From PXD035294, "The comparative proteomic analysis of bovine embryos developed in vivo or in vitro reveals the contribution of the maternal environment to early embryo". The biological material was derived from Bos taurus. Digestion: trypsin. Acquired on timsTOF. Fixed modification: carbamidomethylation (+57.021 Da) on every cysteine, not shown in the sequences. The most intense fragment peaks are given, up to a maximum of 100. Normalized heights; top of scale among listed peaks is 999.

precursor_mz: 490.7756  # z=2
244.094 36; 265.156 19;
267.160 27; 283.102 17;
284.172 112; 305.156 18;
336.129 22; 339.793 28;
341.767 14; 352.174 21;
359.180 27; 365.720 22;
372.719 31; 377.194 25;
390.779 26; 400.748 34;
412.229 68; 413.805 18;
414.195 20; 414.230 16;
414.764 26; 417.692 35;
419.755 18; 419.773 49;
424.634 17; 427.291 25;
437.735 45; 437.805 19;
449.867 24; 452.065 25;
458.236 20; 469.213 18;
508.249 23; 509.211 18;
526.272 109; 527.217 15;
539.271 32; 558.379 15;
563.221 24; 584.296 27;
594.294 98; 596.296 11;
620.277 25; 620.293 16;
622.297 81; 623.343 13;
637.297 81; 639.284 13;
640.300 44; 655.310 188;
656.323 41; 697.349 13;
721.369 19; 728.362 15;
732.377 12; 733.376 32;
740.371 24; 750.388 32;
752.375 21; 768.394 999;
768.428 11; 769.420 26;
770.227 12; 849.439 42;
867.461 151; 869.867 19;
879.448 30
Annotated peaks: 284.172 -> y2, 412.229 -> y4, 526.272 -> y5, 655.310 -> y6, 768.394 -> y7, 867.461 -> y8, 637.297 -> y6-H2O, 750.388 -> y7-H2O, 414.195 -> internal-LENG
Assignment: IVLENGAHK
Reliability: confident
Chemical formula: C43H73N13O13 | Calculated monoisotopic mass: 979.5451 Da | Precursor mass error: -8.6 ppm | Bond coverage: 6 of 8 | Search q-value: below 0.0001 | Protein match: Zeta-crystallin (CRYZ, O97764) | Location: 188-196 | Order not shown by the fragments: G6-A7, H8-K9